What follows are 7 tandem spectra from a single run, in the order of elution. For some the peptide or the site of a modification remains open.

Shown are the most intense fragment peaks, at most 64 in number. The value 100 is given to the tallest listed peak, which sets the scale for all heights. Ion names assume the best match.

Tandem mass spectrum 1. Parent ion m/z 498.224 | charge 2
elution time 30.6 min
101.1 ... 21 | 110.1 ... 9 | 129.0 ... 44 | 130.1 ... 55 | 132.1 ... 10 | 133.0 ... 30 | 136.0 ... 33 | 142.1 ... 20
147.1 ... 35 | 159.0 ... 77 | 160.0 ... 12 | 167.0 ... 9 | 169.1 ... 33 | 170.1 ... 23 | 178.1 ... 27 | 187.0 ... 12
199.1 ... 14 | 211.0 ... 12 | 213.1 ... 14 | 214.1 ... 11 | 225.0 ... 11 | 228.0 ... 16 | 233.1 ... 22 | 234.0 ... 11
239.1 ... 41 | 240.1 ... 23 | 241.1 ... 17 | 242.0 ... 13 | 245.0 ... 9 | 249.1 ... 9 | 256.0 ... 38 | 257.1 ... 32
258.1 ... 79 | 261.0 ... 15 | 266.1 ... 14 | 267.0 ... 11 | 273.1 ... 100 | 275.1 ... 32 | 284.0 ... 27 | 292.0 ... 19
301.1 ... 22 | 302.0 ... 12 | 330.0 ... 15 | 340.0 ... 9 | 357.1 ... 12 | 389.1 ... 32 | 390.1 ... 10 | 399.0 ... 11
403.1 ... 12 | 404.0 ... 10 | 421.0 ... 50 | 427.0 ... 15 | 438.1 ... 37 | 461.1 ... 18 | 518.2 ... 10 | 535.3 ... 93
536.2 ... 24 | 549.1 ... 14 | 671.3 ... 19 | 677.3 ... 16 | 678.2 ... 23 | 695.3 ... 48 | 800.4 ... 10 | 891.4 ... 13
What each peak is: 129.0 y1-H2O | 130.1 y1-NH3 | 136.0 immonium Y | 147.1 y1 | 159.0 immonium W | 258.1 y2-NH3 | 273.1 a2 | 275.1 y2 | 284.0 b2-NH3 | 301.1 b2 | 438.1 y3 | 461.1 b3 | 518.2 y4-NH3 | 535.3 y4 | 536.2 y4 13C | 678.2 y5-NH3 | 695.3 y5
Assignment: NWC[Carbamidomethyl]PYQK
Est. probability: 0.99
Alternative assignments: none close
Elemental formula: C45H62N12O12S
Share of listed intensity explained: 48%
Residues the ladder does not order: N1-W2

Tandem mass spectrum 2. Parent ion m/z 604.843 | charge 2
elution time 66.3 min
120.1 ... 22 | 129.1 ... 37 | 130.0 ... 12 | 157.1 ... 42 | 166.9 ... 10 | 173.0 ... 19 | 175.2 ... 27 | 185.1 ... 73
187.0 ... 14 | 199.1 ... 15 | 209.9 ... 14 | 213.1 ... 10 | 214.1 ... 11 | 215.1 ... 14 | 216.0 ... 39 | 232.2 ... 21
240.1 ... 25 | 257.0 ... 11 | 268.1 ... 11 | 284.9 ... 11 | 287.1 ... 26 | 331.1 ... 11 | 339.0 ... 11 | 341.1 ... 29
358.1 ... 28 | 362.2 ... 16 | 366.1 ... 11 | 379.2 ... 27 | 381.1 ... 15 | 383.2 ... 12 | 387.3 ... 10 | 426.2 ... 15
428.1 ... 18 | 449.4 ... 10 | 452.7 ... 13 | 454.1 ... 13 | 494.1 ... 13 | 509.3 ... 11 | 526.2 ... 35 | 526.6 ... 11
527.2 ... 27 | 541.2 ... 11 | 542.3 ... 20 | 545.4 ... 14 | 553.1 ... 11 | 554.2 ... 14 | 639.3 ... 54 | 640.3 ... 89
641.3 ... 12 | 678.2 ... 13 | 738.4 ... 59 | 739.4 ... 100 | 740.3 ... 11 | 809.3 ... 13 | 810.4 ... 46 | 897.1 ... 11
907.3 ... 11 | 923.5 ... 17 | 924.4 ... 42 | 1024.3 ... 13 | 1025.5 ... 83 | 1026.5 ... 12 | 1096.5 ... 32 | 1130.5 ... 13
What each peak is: 120.1 immonium F | 157.1 a2 or y1-H2O | 175.2 y1 | 185.1 b2 | 214.1 y2-H2O | 215.1 y2-NH3 | 232.2 y2 | 268.1 b3-H2O | 362.2 y3-NH3 | 379.2 y3 | 383.2 b4-NH3 | 509.3 y4-NH3 | 526.2 y4 | 639.3 y5 | 738.4 y6 | 923.5 y8
Assignment: IATNAVLFFGR
Est. probability: 0.99
Alternative assignments: none close
Elemental formula: C57H89N15O14
Share of listed intensity explained: 30%
Residues the ladder does not order: I1-A2, N4-A5

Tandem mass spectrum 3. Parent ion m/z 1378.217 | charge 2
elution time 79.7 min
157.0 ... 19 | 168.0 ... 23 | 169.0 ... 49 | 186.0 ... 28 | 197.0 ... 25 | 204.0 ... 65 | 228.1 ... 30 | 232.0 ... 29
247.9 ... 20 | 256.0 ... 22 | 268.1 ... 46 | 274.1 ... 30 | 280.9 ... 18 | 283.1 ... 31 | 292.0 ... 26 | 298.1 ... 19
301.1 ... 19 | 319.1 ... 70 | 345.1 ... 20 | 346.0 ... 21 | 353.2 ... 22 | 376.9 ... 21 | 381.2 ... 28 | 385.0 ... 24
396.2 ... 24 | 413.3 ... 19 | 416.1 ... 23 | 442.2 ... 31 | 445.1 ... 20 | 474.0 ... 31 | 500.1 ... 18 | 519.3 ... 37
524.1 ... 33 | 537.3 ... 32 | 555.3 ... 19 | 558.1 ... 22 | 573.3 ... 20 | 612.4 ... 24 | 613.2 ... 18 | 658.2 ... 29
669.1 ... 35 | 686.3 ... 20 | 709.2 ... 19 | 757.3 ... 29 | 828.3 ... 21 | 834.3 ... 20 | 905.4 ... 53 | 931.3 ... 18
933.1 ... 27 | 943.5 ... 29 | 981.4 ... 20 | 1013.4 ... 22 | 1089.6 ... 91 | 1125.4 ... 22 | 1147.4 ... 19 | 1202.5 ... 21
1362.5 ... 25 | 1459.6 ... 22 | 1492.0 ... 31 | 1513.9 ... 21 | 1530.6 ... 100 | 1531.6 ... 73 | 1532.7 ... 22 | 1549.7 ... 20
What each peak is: 385.0 b4 | 537.3 b6-H2O | 555.3 b6 | 905.4 y8 | 1013.4 b10 | 1089.6 y10 | 1202.5 y11 | 1362.5 y12 | 1530.6 y14 | 1531.6 y14 13C
Assignment: LSSPAVITDEVIPAC[Carbamidomethyl]LPSPNYVVADK
Est. probability: 0.90
Alternative assignments: none close
Elemental formula: C123H199N29O40S
Share of listed intensity explained: 24%
Residues the ladder does not order: L1-P4, A5-V6, I7-E10, V11-I12, P13-A14, P17-S18, P19-K26

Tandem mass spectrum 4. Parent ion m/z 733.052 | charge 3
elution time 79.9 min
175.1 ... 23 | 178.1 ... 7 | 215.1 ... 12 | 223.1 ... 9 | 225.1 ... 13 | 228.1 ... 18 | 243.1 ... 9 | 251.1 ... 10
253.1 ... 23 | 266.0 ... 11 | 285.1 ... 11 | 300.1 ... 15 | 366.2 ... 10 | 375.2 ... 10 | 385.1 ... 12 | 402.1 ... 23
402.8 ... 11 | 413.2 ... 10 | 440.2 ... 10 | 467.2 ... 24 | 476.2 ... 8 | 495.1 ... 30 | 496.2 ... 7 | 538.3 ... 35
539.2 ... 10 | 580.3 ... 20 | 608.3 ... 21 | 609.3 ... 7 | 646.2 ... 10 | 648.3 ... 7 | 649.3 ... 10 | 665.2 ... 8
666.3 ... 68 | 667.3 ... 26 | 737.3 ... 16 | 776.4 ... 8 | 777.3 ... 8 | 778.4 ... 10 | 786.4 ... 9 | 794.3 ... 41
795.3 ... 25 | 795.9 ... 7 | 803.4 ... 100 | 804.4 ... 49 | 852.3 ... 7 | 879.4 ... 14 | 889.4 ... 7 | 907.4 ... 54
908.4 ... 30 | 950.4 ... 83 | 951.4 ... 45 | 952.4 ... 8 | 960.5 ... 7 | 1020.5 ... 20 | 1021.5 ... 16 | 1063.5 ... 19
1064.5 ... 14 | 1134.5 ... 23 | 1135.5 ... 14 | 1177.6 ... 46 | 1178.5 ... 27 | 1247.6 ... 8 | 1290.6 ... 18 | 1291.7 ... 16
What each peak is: 175.1 y1 | 215.1 a2 | 225.1 b2-H2O | 243.1 b2 | 375.2 y3 | 467.2 a4 | 476.2 y7++ | 495.1 b4 | 496.2 b4 13C | 538.3 y4 | 539.2 y4 13C | 580.3 a5 or y9-H2O++ | 648.3 y5-H2O | 649.3 y5-NH3 | 666.3 y5 | 667.3 y5 13C | 737.3 b6 | 776.4 b7-H2O | 786.4 y6-NH3 or y13-H2O++ | 794.3 b7 | 795.9 y13++ | 803.4 y6 | 804.4 y6 13C | 852.3 y14++ | 879.4 a8 | 889.4 b8-H2O | 907.4 b8 | 908.4 b8 13C | 950.4 y7 | 951.4 y7 13C | 1020.5 b9 | 1021.5 b9 13C | 1063.5 y8 | 1064.5 y8 13C | 1134.5 b10 | 1135.5 b10 13C | 1177.6 y9 | 1178.5 y9 13C | 1247.6 b11 | 1290.6 y10 | 1291.7 y10 13C
Assignment: LEDHLEGIINIFHQYSIR
Est. probability: 0.99
Alternative assignments: none close
Elemental formula: C100H153N27O29
Share of listed intensity explained: 78%
Residues the ladder does not order: L1-E2, D3-H4, S16-I17

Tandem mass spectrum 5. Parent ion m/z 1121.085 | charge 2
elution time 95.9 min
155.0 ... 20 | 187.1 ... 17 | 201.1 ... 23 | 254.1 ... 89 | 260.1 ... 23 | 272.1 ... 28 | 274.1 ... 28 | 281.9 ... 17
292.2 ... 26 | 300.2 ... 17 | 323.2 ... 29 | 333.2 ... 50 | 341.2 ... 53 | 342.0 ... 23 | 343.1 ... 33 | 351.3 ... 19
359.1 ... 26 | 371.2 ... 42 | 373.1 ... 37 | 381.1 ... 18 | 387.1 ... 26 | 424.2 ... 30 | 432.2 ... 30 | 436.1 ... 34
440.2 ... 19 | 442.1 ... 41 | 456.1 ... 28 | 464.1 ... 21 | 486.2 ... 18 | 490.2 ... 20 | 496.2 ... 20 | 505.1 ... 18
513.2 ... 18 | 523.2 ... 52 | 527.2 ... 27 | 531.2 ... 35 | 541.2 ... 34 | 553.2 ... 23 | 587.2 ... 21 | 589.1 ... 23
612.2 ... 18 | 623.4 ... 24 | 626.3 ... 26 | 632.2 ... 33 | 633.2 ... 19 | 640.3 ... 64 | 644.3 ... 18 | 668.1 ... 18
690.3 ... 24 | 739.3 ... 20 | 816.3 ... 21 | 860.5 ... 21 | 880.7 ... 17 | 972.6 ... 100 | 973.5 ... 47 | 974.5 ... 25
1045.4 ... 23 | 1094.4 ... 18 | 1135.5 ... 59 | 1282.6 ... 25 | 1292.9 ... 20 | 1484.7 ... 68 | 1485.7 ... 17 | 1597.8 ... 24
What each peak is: 155.0 b2-H2O | 254.1 b3-H2O | 272.1 b3 | 333.2 y2 | 371.2 b4 | 432.2 y3 | 513.2 b5-H2O or y4-H2O | 531.2 b5 or y4 | 626.3 b6-H2O | 632.2 y5 | 644.3 b6 | 690.3 y12-H2O++ | 739.3 b7-H2O | 972.6 y9 | 973.5 y9 13C | 1135.5 y10 | 1282.6 y11 | 1484.7 y13 | 1485.7 y13 13C | 1597.8 y14
Assignment: ATVVC[Carbamidomethyl]LISDFYPGSVTVVWK
Est. probability: 0.99
Alternative assignments: none close
Elemental formula: C105H161N23O29S
Share of listed intensity explained: 41%
Residues the ladder does not order: A1-V3, C5-L6, S8-D9, P12-V15, T16-V17, W19-K20

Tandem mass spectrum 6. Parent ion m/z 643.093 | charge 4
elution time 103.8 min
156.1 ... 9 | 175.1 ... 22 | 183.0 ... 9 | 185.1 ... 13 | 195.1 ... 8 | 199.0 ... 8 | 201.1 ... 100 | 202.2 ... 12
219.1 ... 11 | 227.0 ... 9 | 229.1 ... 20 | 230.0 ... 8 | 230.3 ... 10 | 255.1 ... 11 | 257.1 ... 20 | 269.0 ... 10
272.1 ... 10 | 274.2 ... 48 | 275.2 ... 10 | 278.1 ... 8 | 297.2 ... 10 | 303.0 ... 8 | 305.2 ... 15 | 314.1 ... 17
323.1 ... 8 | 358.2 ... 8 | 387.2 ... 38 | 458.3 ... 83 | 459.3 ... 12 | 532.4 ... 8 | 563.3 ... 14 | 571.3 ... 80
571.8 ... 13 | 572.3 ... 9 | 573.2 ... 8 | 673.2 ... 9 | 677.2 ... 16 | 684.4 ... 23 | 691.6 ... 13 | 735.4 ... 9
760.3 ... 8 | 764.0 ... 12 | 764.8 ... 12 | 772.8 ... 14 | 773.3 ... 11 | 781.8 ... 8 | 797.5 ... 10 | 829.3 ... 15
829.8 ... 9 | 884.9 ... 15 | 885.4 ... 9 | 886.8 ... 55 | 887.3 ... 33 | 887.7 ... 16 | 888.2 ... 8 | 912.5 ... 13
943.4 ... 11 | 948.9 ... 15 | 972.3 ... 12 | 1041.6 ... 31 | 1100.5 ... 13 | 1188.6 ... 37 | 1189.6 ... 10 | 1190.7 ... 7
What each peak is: 175.1 y1 | 201.1 a2 | 229.1 b2 | 257.1 y2-NH3 | 274.2 y2 | 358.2 b3 | 387.2 y3 | 458.3 y4 | 459.3 y4 13C | 571.3 y5 | 673.2 b6 | 684.4 y6 | 691.6 b13++ or y12++ | 735.4 y13++ | 764.8 b14++ | 797.5 y7 | 829.3 b15++ | 884.9 y16++ | 886.8 b16++ | 912.5 y8 | 943.4 b17++ | 948.9 y17++ | 1041.6 y9 | 1100.5 b10 | 1188.6 y10 | 1189.6 y10 13C
Assignment: DIEDSIKGELSGHFEDLLLAIVR
Est. probability: 0.99
Alternative assignments: none close
Elemental formula: C114H185N29O38
Share of listed intensity explained: 63%
Residues the ladder does not order: D1-I2, D4-I6, G8-L10, S11-H13

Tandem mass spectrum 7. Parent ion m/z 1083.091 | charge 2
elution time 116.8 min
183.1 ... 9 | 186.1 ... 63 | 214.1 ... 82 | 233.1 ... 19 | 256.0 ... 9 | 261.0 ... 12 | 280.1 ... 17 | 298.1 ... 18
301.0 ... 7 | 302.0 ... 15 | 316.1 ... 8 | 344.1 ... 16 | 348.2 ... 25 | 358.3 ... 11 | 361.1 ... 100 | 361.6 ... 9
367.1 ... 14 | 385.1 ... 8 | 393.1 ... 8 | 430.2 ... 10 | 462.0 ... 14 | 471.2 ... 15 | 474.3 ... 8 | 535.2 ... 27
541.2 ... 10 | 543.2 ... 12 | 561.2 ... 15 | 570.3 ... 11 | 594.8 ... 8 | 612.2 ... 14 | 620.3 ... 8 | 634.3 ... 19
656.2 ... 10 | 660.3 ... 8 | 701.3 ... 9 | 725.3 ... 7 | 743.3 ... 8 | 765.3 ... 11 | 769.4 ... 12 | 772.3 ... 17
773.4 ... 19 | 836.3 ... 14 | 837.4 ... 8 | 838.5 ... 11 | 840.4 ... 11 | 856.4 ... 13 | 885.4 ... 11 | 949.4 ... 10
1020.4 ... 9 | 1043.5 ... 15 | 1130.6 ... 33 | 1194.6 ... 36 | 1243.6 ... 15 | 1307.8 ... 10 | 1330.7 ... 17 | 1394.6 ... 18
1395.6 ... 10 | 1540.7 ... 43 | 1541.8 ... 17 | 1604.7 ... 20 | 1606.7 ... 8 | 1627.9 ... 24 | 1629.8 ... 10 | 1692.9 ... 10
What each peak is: 186.1 a2 | 214.1 b2 | 344.1 b3-NH3 | 361.1 b3 | 474.3 b4 | 535.2 y5 | 543.2 b5-H2O | 561.2 b5 | 634.3 y6 | 743.3 a7 | 765.3 y7 | 836.3 y8 | 840.4 b8-H2O | 949.4 y9 | 1020.4 y10 | 1194.6 y12 | 1394.6 y14 | 1395.6 y14 13C | 1604.7 y16
Assignment: NVFISPLSISSALAMVLM[Oxidation]GAK
Est. probability: 0.50
Alternative assignments: NVFISPLSLSSALAMVLM[Oxidation]GAK [0.50]
These differ only by I and L, which have the same mass.

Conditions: Proteins were cut into peptides with trypsin. Tandem mass spectra were obtained by HCD. Low-resolution MS/MS; allow 0.5 m/z on fragment masses.